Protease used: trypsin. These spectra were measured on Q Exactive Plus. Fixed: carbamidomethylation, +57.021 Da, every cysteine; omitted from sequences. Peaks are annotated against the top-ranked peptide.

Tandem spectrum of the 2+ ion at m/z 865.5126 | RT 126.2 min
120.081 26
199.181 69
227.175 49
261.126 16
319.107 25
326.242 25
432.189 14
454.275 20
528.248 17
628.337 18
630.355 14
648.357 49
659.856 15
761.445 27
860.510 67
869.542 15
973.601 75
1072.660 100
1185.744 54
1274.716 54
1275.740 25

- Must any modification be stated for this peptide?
  Yes, specifically oxidation on M5.

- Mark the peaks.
  y4 at 454.275 | y6 at 648.357 | y7 at 761.445 | y8 at 860.510 | y9 at 973.601 | y10 at 1072.660 | y11 at 1185.744 | b2 at 227.175 | b5-NH3 at 528.248 | b12-NH3++ at 630.355 | a2 at 199.181 | internal M[Oxidation]I at 261.126 | internal GNM[Oxidation] at 319.107 | internal IVI at 326.242 | internal LGNM[Oxidation] at 432.189

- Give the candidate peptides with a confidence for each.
  LLGNM[Oxidation]IVIVLGHHLGK
Chance of being right: 99%

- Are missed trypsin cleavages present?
  No missed cleavages.

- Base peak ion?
  The peak at m/z 1072.660 belongs to y10, i.e. the last 10 residues (VIVLGHHLGK), charge 1+.

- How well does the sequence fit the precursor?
  The expected m/z is 865.5109, making the error +1.9 ppm.